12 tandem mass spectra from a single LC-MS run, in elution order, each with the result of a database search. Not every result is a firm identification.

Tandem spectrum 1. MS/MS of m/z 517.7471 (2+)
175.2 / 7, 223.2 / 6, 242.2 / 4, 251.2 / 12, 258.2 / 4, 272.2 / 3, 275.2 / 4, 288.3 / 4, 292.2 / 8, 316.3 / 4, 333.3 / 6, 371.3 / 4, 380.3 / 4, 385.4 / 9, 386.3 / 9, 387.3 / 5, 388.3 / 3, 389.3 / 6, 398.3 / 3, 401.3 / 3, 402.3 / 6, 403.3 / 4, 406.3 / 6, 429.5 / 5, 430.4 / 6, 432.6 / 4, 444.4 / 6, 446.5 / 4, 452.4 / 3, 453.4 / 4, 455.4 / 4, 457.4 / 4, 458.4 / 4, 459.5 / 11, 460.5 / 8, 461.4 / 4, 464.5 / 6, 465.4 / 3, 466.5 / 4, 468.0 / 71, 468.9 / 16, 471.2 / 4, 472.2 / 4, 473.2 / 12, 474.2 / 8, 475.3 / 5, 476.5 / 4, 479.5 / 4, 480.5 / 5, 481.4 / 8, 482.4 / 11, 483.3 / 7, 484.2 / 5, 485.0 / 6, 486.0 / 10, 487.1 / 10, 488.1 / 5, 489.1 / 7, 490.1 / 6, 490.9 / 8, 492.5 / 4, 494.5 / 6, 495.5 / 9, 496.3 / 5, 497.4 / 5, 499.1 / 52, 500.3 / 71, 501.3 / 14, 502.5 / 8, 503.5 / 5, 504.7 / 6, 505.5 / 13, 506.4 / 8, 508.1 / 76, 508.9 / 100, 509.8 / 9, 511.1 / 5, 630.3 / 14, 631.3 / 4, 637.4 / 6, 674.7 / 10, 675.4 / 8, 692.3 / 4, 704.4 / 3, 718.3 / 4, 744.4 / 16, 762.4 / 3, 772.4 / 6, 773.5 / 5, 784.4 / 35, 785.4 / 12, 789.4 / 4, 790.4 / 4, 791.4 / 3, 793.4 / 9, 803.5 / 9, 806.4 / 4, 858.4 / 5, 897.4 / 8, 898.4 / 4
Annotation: none made
Sequence: not identified

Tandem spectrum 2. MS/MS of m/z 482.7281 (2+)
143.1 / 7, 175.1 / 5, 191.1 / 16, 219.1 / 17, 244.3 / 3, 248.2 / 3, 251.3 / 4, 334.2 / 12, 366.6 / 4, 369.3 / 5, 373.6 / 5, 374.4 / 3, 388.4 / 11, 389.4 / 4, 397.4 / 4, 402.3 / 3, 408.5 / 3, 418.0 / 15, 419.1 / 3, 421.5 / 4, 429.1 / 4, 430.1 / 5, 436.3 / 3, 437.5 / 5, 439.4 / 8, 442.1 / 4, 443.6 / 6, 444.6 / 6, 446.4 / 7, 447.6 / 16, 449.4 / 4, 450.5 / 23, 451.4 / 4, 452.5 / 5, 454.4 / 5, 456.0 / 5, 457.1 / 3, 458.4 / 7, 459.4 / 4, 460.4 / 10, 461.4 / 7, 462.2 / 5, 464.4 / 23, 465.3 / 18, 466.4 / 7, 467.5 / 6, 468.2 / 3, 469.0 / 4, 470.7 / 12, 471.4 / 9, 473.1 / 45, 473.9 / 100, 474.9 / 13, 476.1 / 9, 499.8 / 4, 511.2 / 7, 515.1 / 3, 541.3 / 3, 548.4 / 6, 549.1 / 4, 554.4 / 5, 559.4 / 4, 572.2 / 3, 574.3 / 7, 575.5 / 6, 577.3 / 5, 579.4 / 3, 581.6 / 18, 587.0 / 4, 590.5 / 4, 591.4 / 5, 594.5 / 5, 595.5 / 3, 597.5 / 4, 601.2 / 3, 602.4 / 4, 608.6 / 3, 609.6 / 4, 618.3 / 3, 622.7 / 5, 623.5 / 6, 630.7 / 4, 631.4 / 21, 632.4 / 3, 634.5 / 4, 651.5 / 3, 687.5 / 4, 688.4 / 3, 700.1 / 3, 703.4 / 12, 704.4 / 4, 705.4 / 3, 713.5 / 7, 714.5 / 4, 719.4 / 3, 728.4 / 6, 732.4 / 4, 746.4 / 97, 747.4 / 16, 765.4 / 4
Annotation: none made
Sequence: no confident match

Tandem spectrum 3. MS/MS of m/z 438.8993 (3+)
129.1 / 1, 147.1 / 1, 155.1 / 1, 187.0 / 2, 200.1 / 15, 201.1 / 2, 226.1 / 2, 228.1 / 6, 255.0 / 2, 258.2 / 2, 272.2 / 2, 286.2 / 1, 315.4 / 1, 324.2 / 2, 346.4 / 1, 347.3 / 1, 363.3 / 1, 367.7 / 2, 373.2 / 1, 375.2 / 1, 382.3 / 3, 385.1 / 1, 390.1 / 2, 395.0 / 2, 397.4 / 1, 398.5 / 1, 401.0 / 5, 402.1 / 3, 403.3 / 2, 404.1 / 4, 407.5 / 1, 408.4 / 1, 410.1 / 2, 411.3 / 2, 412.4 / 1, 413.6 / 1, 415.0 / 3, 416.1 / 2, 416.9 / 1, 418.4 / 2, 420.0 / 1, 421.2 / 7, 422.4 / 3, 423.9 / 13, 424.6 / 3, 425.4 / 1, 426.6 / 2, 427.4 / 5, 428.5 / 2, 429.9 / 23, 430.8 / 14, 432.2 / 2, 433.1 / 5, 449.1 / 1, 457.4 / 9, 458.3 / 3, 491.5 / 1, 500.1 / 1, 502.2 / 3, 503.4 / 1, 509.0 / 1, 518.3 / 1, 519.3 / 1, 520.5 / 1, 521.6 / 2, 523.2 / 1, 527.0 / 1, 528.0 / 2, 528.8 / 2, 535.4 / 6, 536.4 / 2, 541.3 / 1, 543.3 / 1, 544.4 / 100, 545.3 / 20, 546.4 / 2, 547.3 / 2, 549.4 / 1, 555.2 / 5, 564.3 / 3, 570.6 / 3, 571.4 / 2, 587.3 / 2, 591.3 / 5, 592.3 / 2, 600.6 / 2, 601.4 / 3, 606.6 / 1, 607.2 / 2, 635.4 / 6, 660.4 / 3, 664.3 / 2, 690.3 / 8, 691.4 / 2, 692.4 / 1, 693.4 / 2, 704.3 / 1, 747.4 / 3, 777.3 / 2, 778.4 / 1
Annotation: none made
Sequence: no confident match

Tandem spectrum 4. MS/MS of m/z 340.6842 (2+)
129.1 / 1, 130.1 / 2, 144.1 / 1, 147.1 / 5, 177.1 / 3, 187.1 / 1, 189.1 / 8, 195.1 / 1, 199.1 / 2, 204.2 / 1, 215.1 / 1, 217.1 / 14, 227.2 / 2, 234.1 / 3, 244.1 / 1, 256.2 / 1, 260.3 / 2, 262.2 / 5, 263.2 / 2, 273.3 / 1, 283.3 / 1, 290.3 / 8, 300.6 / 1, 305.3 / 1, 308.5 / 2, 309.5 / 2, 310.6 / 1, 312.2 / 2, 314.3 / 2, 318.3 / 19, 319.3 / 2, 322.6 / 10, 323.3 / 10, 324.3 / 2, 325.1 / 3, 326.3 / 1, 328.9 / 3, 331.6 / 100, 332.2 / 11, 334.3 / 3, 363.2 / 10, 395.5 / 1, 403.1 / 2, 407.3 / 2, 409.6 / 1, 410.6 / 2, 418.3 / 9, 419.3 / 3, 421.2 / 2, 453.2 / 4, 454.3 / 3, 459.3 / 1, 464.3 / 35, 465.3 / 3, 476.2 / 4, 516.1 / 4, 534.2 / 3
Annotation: none made
Sequence: unidentified

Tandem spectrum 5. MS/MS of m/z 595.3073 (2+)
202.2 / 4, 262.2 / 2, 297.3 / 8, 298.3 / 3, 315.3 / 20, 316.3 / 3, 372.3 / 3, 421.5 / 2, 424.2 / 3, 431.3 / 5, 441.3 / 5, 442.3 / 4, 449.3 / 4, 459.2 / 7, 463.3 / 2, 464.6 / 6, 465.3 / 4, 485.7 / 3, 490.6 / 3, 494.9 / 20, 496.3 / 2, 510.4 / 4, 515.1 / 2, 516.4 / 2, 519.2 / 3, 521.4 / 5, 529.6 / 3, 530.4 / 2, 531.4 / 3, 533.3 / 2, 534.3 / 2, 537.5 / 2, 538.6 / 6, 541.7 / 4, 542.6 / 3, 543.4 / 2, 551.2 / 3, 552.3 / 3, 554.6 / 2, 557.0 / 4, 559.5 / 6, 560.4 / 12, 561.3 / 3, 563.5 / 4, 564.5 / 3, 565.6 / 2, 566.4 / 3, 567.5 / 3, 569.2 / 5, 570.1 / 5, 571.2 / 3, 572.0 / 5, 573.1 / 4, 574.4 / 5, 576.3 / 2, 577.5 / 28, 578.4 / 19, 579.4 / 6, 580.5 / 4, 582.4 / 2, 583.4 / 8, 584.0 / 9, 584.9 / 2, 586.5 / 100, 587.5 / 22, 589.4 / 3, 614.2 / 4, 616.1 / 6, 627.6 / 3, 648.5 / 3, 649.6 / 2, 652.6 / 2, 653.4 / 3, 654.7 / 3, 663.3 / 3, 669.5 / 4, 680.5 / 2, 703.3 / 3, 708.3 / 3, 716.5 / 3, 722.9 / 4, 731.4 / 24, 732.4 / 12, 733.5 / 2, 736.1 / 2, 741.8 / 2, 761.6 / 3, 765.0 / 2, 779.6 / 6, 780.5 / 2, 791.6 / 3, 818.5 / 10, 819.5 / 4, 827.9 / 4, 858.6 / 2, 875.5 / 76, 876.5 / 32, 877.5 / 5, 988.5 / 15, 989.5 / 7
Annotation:
731.4	y7
818.5	y8
875.5	y9
988.5	y10
494.9	y10++
202.2	b2
315.3	b3
372.3	b4
459.2	b5
297.3	b3-H2O
441.3	b5-H2O
586.5	precursor-H2O++
732.4	y7 iso1
819.5	y8 iso1
876.5	y9 iso1
989.5	y10 iso1
Sequence: NSIGSPISDTAK [0.85]
Calculated mass: 1188.5986 Da
Matched intensity: 49%
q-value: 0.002

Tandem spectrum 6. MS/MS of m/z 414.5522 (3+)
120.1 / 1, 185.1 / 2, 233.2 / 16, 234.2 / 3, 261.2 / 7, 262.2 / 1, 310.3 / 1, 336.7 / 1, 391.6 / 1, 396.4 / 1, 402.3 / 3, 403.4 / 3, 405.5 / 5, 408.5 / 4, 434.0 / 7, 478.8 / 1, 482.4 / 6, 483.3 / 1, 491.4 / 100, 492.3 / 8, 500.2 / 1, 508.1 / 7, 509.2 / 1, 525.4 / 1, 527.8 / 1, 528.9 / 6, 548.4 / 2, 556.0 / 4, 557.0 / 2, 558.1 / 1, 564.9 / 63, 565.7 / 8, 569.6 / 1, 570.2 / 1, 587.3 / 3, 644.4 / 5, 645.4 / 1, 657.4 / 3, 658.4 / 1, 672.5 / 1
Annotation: none made
Sequence: no reliable match

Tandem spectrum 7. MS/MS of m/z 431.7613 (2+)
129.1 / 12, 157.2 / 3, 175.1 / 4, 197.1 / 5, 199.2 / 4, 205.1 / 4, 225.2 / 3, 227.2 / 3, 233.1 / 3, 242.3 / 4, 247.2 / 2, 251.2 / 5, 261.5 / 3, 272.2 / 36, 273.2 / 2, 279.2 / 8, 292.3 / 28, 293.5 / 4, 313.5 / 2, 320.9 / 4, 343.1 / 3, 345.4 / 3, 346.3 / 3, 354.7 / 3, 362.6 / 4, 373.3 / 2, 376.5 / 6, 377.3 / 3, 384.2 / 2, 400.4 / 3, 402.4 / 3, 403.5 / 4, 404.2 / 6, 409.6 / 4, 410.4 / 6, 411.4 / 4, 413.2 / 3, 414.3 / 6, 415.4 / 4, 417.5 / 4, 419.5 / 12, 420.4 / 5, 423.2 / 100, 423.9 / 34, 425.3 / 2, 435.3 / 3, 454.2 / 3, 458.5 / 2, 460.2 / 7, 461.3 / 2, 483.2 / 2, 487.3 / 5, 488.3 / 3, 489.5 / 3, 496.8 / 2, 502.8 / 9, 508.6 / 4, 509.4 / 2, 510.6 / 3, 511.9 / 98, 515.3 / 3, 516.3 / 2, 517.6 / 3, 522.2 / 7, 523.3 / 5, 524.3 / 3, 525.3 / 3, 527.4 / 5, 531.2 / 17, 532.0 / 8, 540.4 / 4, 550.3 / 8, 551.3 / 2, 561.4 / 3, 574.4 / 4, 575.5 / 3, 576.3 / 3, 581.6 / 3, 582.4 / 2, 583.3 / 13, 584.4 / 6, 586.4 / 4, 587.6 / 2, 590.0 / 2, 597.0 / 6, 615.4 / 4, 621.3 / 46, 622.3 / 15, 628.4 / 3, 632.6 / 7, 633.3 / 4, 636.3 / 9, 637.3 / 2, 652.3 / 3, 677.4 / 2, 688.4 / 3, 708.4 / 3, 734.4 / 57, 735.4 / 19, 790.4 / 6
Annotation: none made
Sequence: none found

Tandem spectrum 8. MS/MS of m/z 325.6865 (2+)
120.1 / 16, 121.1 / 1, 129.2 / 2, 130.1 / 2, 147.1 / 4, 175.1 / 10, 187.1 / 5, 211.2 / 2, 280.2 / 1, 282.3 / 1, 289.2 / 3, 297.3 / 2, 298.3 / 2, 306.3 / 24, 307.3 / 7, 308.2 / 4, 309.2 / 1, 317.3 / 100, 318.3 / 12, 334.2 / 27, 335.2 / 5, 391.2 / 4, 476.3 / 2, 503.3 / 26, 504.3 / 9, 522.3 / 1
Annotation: none made
Sequence: not identified

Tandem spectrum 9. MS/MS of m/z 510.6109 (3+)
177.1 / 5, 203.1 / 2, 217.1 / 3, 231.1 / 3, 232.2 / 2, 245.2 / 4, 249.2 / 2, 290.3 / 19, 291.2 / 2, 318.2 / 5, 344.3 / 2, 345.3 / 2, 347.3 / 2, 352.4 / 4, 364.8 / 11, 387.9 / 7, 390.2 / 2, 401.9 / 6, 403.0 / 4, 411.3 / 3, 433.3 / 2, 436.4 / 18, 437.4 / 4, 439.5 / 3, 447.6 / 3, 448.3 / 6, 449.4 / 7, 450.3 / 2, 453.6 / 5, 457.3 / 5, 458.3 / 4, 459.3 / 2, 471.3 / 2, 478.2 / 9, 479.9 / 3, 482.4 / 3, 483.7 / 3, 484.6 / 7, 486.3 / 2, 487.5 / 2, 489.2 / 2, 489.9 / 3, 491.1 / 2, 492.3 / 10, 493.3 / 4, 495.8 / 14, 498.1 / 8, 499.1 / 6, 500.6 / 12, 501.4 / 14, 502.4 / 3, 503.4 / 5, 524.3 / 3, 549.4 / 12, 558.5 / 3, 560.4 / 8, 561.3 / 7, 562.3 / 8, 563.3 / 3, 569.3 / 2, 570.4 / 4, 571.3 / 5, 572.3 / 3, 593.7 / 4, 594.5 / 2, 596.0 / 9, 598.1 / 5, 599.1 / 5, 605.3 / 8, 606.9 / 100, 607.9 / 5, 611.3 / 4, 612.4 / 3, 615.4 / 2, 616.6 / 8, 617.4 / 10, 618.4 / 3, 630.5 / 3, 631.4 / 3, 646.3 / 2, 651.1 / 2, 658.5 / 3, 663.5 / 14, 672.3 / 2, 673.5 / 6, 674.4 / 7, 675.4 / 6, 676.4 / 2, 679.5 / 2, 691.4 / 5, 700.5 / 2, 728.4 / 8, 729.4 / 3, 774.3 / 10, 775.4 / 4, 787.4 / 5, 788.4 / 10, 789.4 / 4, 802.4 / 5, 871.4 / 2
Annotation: none made
Sequence: no confident match

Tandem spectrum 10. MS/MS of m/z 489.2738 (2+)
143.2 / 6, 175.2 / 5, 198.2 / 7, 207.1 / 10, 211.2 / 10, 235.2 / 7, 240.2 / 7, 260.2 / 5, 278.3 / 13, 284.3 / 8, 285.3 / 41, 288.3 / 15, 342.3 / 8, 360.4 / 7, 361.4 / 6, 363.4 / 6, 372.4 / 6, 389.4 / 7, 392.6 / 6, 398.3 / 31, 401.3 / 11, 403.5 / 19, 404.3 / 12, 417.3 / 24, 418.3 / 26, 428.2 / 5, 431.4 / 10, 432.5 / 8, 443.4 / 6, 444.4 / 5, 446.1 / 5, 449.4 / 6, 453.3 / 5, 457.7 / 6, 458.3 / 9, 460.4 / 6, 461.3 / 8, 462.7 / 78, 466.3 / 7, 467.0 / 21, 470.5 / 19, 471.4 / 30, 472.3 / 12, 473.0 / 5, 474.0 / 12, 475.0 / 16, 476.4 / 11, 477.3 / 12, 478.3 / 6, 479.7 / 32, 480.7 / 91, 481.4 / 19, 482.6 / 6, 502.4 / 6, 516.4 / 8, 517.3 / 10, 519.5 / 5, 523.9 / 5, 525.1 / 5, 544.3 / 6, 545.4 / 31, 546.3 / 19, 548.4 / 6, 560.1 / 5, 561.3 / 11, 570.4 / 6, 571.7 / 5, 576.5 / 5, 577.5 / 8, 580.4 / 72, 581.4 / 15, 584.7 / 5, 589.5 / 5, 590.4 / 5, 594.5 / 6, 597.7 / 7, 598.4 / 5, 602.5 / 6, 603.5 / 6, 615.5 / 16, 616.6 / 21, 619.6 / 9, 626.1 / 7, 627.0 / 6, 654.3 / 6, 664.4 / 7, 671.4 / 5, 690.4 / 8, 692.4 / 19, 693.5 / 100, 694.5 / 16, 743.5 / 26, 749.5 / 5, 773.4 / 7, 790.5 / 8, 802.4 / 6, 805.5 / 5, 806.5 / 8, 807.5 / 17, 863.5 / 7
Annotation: none made
Sequence: none found

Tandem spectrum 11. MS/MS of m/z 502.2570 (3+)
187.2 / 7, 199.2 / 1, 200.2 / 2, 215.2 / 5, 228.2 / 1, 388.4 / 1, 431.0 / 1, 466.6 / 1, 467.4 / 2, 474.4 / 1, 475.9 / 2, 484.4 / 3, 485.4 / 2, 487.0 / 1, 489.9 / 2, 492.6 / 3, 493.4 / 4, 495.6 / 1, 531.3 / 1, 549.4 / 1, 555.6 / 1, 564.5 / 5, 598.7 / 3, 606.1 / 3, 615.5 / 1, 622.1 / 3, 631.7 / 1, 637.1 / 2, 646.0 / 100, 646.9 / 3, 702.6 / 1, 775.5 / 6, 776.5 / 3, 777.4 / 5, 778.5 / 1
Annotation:
564.5	y9++
646.0	y10++
215.2	b2
493.4	b4
187.2	a2
Sequence: TLYDTIVHC[+57.0215]QVR [0.60]

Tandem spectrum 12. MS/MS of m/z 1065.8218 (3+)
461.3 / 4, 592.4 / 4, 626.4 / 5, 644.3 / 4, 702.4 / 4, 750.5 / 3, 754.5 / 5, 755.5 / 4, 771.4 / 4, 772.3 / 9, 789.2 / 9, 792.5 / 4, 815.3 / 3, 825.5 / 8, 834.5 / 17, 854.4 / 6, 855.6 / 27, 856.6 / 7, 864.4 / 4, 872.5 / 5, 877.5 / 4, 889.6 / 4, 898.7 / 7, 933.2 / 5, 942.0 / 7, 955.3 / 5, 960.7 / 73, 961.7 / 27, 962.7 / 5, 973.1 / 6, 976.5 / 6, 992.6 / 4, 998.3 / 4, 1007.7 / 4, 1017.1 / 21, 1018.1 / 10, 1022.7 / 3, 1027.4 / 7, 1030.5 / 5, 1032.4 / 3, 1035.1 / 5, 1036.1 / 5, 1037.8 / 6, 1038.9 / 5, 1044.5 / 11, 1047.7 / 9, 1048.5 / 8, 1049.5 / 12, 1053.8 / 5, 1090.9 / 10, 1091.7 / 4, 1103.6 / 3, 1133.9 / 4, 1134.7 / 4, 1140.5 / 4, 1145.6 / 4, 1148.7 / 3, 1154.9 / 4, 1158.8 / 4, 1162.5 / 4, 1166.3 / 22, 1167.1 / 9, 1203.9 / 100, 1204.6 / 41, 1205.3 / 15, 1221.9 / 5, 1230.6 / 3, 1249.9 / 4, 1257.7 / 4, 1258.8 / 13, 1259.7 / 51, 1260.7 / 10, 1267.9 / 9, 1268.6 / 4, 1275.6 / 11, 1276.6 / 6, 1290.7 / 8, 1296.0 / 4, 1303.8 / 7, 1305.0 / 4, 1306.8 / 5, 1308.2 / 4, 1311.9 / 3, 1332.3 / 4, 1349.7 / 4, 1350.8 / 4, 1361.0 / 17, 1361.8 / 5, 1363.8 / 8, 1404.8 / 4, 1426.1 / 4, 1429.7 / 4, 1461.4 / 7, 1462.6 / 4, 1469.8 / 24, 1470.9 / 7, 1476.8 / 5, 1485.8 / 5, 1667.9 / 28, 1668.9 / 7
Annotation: none made
Sequence: no reliable match

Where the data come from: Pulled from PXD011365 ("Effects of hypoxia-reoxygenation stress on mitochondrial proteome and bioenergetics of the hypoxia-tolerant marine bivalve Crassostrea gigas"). Organism(s): Magallana gigas. The sample: material: gill mitochondria; extract: phosphoprotein-enriched mitochondrial proteins. Proteins were cut into peptides with trypsin. Ion dissociation was performed by CID. Expect fragment mass errors of up to 0.5 m/z.